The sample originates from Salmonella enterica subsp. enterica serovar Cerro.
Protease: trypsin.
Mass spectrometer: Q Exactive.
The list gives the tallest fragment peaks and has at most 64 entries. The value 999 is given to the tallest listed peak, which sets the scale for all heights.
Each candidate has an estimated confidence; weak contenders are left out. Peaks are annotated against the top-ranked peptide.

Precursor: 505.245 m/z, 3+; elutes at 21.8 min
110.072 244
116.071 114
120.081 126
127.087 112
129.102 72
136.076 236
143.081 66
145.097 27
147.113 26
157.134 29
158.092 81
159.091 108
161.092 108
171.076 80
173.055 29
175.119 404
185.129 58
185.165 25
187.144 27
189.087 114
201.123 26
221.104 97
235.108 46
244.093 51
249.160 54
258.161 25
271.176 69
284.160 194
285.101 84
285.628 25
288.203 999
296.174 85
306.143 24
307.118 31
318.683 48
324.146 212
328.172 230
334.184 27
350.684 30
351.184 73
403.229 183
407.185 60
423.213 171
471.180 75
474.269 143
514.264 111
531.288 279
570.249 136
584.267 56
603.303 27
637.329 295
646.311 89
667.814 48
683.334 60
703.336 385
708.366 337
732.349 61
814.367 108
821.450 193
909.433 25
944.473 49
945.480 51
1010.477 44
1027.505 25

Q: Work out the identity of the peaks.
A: 175.119 y1; 288.203 y2; 403.229 y3; 531.288 y4; 646.311 y5; 703.336 y6; 944.473 y8; 423.213 b3; 570.249 b4; 285.628 b4++; 683.334 b5; 158.092 y1-NH3; 271.176 y2-NH3; 514.264 y4-NH3; 814.367 y7-NH3; 258.161 a2; 173.055 internal GD; 244.093 internal DQ; 285.101 internal HM(ox); 324.146 internal WH; 471.180 internal WHM(ox); 584.267 internal WHM(ox)L; 110.072 imm H; 159.091 imm W; 945.480 y8 isotope

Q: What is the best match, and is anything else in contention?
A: VWHM(ox)LQGDQDLR
Reliability: 0.99

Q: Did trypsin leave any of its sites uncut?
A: Count: 0.